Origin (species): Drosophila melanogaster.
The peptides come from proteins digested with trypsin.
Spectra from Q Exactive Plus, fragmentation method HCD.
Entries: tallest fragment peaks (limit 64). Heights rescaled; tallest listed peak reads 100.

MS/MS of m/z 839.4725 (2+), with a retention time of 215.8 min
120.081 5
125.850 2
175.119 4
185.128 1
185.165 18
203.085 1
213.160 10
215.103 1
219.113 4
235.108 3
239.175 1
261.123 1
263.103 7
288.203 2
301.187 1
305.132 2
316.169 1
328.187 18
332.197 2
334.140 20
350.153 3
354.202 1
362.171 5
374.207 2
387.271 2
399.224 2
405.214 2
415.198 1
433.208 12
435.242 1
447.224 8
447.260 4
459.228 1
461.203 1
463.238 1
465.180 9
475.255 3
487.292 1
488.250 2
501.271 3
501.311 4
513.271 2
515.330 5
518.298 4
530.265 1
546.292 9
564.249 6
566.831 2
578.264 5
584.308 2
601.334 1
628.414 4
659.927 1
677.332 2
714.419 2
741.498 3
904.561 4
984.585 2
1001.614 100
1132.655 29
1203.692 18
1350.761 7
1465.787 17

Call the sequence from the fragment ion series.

Precursor m/z 839.4725, charge 2+, neutral mass 1676.930 Da.

For the y series, read from the C-terminus and start from water plus a proton (19.018):
y1 175.119: +156.101 = R
y2 288.203: +113.084 = L/I
y3 387.271: +99.068 = V
y4 515.330: +128.059 = Q
y5 628.414: +113.084 = L/I
y6 741.498: +113.084 = L/I
y7 904.561: +163.063 = Y
y8 1001.614: +97.053 = P
y9 1132.655: +131.041 = M
y10 1203.692: +71.037 = A
y11 1350.761: +147.069 = F
y12 1465.787: +115.026 = D
Step from the last y ion to MH+: 212.15 = a gap (could be L/I + V, in either order)

Take a proton (1.007) as the start and read the b series from the N-terminus:
b2 213.160: +212.153 = a gap (could be L/I + V, in either order)
b3 328.187: +115.027 = D
b4 475.255: +147.068 = F
b5 546.292: +71.037 = A
b6 677.332: +131.040 = M

These steps get as far as [gap 212.153]DFAMPYLLQVLR, leaving the gaps open. Leu and Ile weigh the same, so both are written L.

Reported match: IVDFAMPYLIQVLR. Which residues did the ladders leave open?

The gap of 212.153 is IV, calculated 212.152.
Its calculated mass is 1676.932 Da, and the precursor gives 1676.930.

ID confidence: confident
What each peak is:
ion	m/z
Imm-F	120.081
y1	175.119
a2	185.165
int AM	203.085
b2	213.160
int VD	215.103
int FA	219.113
int DF-CO	235.108
int PY	261.123
int DF	263.103
y2	288.203
b3	328.187
int DFA	334.140
int FAM	350.153
int VDF	362.171
int PYL	374.207
y3	387.271
int VDFA	433.208
a4	447.260
int DFAM	465.180
b4	475.255
int PYLI	487.292
y8 2+	501.311
y4	515.330
a5	518.298
b5	546.292
y9 2+	566.831
y5	628.414
b6	677.332
int PYLIQV	714.419
y6	741.498
y7	904.561
y8-NH3	984.585
y8	1001.614
y9	1132.655
y10	1203.692
y11	1350.761
y12	1465.787